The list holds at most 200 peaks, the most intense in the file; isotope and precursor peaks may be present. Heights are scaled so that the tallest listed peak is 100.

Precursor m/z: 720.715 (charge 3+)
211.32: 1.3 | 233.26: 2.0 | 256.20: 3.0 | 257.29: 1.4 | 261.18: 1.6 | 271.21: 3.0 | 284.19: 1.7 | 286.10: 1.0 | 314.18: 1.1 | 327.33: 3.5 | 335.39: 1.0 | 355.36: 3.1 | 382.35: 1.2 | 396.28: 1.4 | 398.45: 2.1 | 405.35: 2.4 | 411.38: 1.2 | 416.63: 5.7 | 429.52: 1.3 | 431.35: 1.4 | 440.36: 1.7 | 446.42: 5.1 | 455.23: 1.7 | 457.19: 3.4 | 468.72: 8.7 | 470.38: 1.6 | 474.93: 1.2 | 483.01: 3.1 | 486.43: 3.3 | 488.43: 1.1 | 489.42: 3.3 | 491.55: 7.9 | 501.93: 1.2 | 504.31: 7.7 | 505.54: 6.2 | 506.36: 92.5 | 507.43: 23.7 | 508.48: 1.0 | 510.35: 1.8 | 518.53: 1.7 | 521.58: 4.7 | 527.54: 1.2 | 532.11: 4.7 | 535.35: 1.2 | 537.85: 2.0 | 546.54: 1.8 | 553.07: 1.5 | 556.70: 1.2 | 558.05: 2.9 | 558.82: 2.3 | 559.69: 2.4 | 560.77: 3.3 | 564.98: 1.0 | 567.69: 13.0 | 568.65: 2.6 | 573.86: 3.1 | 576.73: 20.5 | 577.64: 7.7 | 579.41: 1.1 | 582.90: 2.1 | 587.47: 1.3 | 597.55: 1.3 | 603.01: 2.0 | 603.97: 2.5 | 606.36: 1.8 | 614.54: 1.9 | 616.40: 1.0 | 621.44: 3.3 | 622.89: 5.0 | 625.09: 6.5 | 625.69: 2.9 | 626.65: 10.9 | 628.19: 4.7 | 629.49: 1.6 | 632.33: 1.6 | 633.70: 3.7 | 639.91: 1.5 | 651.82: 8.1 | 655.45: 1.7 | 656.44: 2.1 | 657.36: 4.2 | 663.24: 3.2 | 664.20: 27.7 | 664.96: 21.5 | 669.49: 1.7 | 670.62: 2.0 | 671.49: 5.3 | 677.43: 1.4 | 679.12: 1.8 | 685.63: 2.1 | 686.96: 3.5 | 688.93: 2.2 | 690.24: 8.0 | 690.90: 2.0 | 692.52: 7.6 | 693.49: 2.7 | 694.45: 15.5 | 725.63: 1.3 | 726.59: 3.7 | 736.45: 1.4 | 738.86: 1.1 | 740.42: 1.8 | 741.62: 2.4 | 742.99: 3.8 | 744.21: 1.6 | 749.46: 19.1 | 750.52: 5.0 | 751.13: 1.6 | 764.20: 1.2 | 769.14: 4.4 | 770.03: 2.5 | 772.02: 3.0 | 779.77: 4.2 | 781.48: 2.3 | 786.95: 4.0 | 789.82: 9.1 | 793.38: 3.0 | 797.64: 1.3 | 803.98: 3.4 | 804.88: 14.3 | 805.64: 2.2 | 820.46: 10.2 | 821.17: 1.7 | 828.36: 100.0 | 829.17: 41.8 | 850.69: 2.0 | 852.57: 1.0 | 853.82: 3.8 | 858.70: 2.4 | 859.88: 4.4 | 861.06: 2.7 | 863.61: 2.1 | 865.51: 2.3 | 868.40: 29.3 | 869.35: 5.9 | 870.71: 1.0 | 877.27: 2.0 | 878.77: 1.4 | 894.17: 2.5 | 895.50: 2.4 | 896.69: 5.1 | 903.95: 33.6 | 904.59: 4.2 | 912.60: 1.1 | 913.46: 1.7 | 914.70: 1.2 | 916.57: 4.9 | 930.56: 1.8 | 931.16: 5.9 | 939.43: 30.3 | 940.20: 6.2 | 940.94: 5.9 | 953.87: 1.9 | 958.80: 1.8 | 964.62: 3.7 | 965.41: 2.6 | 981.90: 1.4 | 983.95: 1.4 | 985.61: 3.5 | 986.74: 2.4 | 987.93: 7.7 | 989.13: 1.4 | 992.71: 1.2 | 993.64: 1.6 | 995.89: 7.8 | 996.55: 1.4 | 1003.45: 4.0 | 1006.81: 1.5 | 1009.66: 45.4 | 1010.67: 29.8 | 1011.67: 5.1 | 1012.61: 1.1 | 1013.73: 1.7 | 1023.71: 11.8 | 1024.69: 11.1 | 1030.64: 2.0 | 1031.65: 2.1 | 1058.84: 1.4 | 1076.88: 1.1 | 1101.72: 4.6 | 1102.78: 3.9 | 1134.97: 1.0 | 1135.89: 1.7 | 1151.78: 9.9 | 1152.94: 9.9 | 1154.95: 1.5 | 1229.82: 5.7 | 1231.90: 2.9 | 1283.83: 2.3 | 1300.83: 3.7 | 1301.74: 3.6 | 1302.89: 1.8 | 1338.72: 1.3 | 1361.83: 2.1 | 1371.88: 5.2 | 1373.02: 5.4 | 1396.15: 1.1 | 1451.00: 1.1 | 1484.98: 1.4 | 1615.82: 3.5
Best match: AVIAAQANRKQPYGADPYAR
Est. probability: 99%
Other possibilities: none found
Modified residues: none | Elemental formula: C95H150N30O28 | Monoisotopic mass: 2159.1236 Da | Intensity explained: 46% | Cleavages seen: 10 of 19 | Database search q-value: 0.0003 | Protein match: Large ribosomal subunit protein uL4 (rpl4, A0A8T5C0P7) | Observed mass: 2159.123 Da | Order taken from the database: A1-V2, A7-K10, P12-Y13, G14-A15, P17-R20
Ion assignments:
b(4)	355.36
y(12)-18(3+)	468.72
y(4)	506.36
y(4) 13C	507.43
b(11)-18(2+)	567.69
b(11)(2+)	576.73
y(5)	621.44
y(17)(3+)	626.65
y(18)(3+)	664.20
y(7)	749.46
y(7) 13C	750.52
y(14)(2+)	803.98
b(16)(2+)	828.36
y(15)(2+)	868.40
y(16)(2+)	903.95
y(17)(2+)	939.43
y(9)	1009.66
y(9) 13C	1010.67
b(10)	1023.71
b(11)	1151.78

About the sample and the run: The sample originates from Haloferax volcanii. Sample conditions: material: cytoplasmic extract, nickel affinity eluate; extract: His6-tag co-affinity isolation, tryptic digest. Proteolysis: trypsin. The mass spectrometer used was LTQ Orbitrap Velos, with CID as the fragmentation method. Fragment tolerance: 0.5 m/z.